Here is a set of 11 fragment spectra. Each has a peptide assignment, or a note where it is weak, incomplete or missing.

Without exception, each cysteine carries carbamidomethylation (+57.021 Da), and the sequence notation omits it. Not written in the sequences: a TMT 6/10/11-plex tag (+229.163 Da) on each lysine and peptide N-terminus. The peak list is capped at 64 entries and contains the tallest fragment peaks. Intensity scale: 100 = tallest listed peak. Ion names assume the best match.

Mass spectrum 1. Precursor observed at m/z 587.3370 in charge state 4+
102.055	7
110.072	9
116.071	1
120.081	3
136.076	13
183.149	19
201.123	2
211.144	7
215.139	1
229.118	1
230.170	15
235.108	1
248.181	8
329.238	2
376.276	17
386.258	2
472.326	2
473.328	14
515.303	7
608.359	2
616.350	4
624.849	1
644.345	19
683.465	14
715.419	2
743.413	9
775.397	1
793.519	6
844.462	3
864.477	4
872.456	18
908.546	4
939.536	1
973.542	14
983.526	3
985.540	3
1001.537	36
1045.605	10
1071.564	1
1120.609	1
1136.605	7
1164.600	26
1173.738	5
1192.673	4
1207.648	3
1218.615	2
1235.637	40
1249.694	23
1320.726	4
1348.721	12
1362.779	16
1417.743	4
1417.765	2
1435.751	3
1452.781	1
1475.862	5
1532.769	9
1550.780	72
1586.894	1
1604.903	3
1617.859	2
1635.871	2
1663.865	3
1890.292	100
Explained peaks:
376.276	y1
473.328	y2
683.465	y4
864.477	b5
1001.537	b6
1164.600	b7
1235.637	b8
1348.721	b9
1435.751	b10
1550.780	b11
1663.865	b12
983.526	b6-H2O
1218.615	b8-NH3
1417.743	b10-H2O
1532.769	b11-H2O
872.456	b13-NH3++
973.542	a6
1136.605	a7
1207.648	a8
1320.726	a9
1635.871	a12
183.149	int(IP-CO)
201.123	int(LS)
211.144	int(IP)
229.118	int(EV)
235.108	int(YA)
102.055	imm E
110.072	imm H
136.076	imm Y
230.170	whole tag
Best hit: REVYSHYALSDIPLPK
ID confidence: 98%
Calculated monoisotopic mass: 2345.3149 Da; Stretches of unproven order: R1-S5, P13-L14

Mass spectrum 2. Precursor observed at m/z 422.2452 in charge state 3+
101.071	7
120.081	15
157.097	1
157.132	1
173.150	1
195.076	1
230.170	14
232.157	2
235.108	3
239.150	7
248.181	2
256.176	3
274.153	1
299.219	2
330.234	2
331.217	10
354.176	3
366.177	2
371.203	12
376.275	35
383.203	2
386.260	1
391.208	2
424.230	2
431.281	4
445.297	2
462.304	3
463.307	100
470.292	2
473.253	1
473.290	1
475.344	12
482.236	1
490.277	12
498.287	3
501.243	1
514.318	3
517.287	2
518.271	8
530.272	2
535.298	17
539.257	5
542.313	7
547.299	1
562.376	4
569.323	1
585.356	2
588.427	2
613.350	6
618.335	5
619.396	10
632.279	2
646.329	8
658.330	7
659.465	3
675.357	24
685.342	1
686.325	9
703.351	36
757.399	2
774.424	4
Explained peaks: -
Best hit: unassigned

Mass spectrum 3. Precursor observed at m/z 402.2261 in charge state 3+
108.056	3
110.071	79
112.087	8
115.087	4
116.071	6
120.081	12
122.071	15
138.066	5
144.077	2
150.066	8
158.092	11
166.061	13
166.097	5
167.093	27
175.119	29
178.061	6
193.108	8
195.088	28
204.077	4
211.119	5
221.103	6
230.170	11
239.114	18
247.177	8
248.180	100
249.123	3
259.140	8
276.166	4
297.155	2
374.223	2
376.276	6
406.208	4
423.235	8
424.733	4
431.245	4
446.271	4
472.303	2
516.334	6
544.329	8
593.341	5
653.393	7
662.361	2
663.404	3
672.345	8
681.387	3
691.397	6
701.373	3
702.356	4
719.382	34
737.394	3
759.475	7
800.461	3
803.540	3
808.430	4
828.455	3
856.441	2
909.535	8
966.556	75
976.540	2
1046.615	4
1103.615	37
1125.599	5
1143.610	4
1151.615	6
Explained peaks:
175.119	y1
276.166	y2
423.235	y3
593.341	y5
737.394	y7
158.092	y1-NH3
259.140	y2-NH3
406.208	y3-NH3
662.361	y6-H2O
719.382	y7-H2O
856.441	y8-H2O
110.071	imm H
112.087	imm R-NH3
120.081	imm F
230.170	whole tag
Best hit: THGSGLFTR
ID confidence: 85%
Alternatives: other [15%]
Calculated monoisotopic mass: 1203.6563 Da; Stretches of unproven order: T1-H2, G3-S4, G5-L6

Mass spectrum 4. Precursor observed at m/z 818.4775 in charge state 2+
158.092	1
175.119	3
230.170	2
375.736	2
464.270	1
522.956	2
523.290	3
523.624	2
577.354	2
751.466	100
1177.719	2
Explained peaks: -
Best hit: no reliable match

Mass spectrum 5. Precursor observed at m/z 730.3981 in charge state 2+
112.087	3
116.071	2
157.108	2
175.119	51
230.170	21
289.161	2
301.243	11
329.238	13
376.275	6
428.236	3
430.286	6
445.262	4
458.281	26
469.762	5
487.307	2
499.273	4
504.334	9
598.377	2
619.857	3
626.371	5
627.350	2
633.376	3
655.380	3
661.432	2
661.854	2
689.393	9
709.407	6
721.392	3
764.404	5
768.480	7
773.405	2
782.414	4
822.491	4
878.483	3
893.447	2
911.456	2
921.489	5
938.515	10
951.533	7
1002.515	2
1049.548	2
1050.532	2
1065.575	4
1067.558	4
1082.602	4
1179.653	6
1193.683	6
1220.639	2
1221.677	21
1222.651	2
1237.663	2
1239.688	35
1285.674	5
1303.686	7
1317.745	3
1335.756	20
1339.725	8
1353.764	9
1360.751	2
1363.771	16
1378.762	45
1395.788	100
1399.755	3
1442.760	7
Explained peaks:
175.119	y1
445.262	y3
1002.515	y8
329.238	b1
458.281	b2
626.371	b4
773.405	b5
1285.674	b9
157.108	y1-H2O
428.236	y3-NH3
938.515	y8-CH4SO
1067.558	y9-CH4SO
709.407	b5-CH4SO
822.491	b6-CH4SO
951.533	b7-CH4SO
1065.575	b8-CH4SO
1221.677	b9-CH4SO
301.243	a1
430.286	a2
598.377	a4
721.392	parent-H2O++
112.087	imm R-NH3
230.170	whole tag
Best hit: VEPAM(ox)IENRR
ID confidence: 99%
Calculated monoisotopic mass: 1458.7816 Da; Stretches of unproven order: P3-A4, I6-E7, N8-R9

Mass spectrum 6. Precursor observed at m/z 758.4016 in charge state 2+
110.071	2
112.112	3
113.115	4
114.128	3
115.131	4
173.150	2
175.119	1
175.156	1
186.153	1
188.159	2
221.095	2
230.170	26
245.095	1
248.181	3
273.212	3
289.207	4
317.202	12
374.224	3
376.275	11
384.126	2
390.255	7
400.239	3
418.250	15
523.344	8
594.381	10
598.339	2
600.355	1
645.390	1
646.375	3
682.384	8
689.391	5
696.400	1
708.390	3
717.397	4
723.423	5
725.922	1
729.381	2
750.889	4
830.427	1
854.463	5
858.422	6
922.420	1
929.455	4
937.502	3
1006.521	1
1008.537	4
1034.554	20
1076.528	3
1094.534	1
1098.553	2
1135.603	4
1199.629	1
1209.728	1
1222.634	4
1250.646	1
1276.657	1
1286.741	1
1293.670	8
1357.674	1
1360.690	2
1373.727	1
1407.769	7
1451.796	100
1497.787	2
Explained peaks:
376.275	y1
523.344	y2
594.381	y3
723.423	y4
854.463	y5
1098.553	y7
317.202	b1
418.250	b2
922.420	b6
937.502	y6-CH4SO
1034.554	y7-CH4SO
1135.603	y8-CH4SO
400.239	b2-H2O
598.339	b4-CH4SO
729.381	b5-CH4SO
858.422	b6-CH4SO
929.455	b7-CH4SO
1076.528	b8-CH4SO
289.207	a1
390.255	a2
230.170	whole tag
Best hit: STPM(ox)MEAFK
ID confidence: 95%
Calculated monoisotopic mass: 1514.7879 Da; Stretches of unproven order: P3-M4

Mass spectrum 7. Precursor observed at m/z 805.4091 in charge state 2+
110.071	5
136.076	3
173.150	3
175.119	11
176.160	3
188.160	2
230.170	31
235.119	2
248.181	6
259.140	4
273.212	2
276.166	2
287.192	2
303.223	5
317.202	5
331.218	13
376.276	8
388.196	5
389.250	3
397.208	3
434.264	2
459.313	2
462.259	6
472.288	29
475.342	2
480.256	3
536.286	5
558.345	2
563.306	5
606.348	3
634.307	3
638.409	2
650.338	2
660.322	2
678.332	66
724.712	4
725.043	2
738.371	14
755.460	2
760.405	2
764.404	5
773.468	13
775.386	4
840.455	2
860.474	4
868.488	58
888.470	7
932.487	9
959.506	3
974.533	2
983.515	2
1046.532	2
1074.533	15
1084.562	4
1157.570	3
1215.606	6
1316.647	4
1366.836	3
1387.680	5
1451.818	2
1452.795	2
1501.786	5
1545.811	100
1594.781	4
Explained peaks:
175.119	y1
276.166	y2
389.250	y3
536.286	y4
932.487	y8
331.218	b1
462.259	b2
563.306	b3
678.332	b4
775.386	b5
888.470	b6
959.506	b7
1074.533	b8
259.140	y2-NH3
472.288	y4-CH4SO
868.488	y8-CH4SO
983.515	y9-CH4SO
1084.562	y10-CH4SO
1215.606	y11-CH4SO
660.322	b4-H2O
1157.570	b9-CH4SO
1316.647	b10-H2O
303.223	a1
434.264	a2
650.338	a4
860.474	a6
1046.532	a8
397.208	int(DPIA)
230.170	whole tag
Best hit: TMTDPIADM(ox)LTR
ID confidence: 99%
Calculated monoisotopic mass: 1608.8054 Da; Stretches of unproven order: none

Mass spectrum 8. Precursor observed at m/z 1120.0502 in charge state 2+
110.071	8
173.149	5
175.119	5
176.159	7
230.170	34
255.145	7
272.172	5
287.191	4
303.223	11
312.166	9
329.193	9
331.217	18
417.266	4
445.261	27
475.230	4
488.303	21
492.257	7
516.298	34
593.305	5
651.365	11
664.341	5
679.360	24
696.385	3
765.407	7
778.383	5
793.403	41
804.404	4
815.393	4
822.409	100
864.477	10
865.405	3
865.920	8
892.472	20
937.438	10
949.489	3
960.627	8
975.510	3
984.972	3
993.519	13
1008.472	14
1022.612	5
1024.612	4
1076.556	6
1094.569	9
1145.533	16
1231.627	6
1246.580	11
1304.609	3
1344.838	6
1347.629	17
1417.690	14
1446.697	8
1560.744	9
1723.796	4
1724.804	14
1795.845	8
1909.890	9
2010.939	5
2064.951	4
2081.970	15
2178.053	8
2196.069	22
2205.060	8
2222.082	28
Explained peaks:
175.119	y1
272.172	y2
329.193	y3
492.257	y4
593.305	y5
664.341	y6
822.409	y8
937.438	y9
1008.472	y10
1145.533	y11
1246.580	y12
1347.629	y13
1446.697	y14
1560.744	y15
1723.796	y16
331.217	b1
445.261	b2
516.298	b3
679.360	b4
793.403	b5
892.472	b6
993.519	b7
1094.569	b8
1231.627	b9
1417.690	b11
255.145	y2-NH3
312.166	y3-NH3
475.230	y4-NH3
804.404	y8-H2O
975.510	b7-H2O
1076.556	b8-H2O
815.393	b14-NH3++
865.920	b15-NH3++
303.223	a1
417.266	a2
488.303	a3
651.365	a4
765.407	a5
864.477	a6
110.071	imm H
230.170	whole tag
Best hit: TNAYNVTTHADGTATYGPR
ID confidence: 99%
Calculated monoisotopic mass: 2238.0868 Da; Stretches of unproven order: G12-T13

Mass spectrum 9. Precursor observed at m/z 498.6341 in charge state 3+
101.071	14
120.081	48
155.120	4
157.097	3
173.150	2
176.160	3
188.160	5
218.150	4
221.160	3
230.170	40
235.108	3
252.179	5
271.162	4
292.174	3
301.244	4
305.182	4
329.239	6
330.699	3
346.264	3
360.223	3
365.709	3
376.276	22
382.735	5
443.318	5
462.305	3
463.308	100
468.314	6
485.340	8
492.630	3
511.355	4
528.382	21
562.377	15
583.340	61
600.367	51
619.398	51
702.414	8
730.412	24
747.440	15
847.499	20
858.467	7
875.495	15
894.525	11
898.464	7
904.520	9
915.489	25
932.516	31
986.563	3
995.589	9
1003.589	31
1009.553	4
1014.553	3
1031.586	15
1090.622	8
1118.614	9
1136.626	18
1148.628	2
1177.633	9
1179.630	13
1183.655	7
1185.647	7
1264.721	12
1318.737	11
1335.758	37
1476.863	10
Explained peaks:
376.276	y1
463.308	y2
562.377	y3
619.398	y4
894.525	y6
1009.553	y7
329.239	b1
485.340	b2
600.367	b3
747.440	b4
875.495	b5
932.516	b6
1031.586	b7
1118.614	b8
1148.628	y8-NH3
468.314	b2-NH3
292.174	b3-NH3++
730.412	b4-NH3
365.709	b4-NH3++
858.467	b5-NH3
915.489	b6-NH3
1014.553	b7-NH3
301.244	a1
847.499	a5
904.520	a6
1003.589	a7
1090.622	a8
492.630	parent-H2O+++
157.097	int(GV)
101.071	imm Q
120.081	imm F
230.170	whole tag
Best hit: VRDFQGVSK
ID confidence: 99%
Calculated monoisotopic mass: 1492.8768 Da; Stretches of unproven order: none

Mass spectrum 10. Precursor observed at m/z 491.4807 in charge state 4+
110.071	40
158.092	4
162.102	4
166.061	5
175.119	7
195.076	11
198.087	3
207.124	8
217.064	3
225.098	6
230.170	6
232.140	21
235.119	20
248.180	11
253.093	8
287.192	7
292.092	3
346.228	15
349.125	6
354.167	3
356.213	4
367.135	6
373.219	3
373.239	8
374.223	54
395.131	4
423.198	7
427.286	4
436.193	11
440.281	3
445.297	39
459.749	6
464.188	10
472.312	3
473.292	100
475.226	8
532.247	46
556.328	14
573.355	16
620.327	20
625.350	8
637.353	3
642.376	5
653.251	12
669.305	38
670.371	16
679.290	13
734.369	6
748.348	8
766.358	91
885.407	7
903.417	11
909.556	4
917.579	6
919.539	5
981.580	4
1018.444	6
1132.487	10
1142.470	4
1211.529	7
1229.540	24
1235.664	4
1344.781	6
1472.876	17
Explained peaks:
175.119	y1
232.140	y2
475.226	y5
532.247	y6
669.305	y7
766.358	y8
903.417	y9
1018.444	y10
1132.487	y11
1229.540	y12
287.192	b1
374.223	b2
473.292	b3
620.327	b4
734.369	b5
158.092	y1-NH3
748.348	y8-H2O
885.407	y9-H2O
1211.529	y12-H2O
356.213	b2-H2O
556.328	b4-CH4SO
670.371	b5-CH4SO
346.228	a2
445.297	a3
207.124	int(HP-CO)
225.098	int(DH-CO)
235.119	int(HP)
253.093	int(DH)
367.135	int(NDH)
464.188	int(PNDH)
110.071	imm H
230.170	whole tag
Best hit: GSVM(ox)NPNDHPHGGGEGR
ID confidence: 99%
Calculated monoisotopic mass: 1961.8965 Da; Stretches of unproven order: G13-E15

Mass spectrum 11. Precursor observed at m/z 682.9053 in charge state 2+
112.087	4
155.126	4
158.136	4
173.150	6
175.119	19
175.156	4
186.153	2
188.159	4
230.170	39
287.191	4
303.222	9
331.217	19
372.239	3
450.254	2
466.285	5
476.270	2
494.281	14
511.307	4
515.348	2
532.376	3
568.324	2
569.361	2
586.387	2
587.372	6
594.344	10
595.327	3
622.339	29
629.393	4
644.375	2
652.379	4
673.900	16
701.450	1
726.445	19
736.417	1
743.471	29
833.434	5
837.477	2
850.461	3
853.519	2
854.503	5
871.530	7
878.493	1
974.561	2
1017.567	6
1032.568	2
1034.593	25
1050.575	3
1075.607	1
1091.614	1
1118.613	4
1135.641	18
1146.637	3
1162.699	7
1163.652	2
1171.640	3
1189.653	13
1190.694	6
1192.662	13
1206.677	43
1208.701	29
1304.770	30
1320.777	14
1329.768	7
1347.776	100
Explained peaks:
175.119	y1
532.376	y2
743.471	y4
372.239	y4++
871.530	y5
1034.593	y6
331.217	b1
494.281	b2
622.339	b3
833.434	b5
1190.694	b6
515.348	y2-NH3
629.393	y3-NH3
726.445	y4-NH3
854.503	y5-NH3
1017.567	y6-NH3
476.270	b2-H2O
303.222	a1
466.285	a2
594.344	a3
1162.699	a6
673.900	parent-H2O++
569.361	int(PNK)
112.087	imm R-NH3
230.170	whole tag
Best hit: TYQPNKR
ID confidence: 99%
Calculated monoisotopic mass: 1363.7978 Da; Stretches of unproven order: P4-N5

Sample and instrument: Source organism: Staphylococcus aureus. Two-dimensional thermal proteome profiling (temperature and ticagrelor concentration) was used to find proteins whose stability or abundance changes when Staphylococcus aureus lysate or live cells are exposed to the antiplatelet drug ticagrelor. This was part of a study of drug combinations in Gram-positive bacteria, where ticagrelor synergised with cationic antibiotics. The protease here was trypsin. The data come from Q Exactive.